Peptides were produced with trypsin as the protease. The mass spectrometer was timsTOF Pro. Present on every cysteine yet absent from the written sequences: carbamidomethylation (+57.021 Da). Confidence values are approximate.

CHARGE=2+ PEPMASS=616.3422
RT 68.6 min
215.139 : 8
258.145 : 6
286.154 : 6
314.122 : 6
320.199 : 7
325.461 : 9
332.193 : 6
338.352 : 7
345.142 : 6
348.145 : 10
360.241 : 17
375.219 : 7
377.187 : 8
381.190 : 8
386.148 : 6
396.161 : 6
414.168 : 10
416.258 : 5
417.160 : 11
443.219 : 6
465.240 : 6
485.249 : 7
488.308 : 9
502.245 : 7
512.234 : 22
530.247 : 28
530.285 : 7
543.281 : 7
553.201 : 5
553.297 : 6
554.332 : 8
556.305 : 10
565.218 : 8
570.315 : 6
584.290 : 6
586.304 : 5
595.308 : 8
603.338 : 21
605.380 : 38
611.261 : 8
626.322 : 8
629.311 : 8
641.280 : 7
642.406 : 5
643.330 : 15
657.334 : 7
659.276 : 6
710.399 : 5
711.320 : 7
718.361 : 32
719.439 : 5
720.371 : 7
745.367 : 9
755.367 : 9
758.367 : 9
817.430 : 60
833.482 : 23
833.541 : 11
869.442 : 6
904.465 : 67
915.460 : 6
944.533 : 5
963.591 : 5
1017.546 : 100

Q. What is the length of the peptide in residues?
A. Its length is 11 residues.

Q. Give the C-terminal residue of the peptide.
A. K (lysine).

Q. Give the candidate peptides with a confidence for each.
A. TLLSVDDLVEK [secure]

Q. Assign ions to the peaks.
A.
- 215.14: b(2)
- 258.15: y(2)-H2O
- 375.22: y(3)
- 417.16: internal SVDD
- 488.31: y(4)
- 586.30: y(5)-NH3
- 603.34: y(5)
- 718.36: y(6)
- 817.43: y(7)
- 904.47: y(8)
- 1017.55: y(9)

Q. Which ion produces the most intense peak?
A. The signal at m/z 1017.546 corresponds to y(9), namely the last 9 residues (LSVDDLVEK), charge 1+.

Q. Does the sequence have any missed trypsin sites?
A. Missed cleavages: none.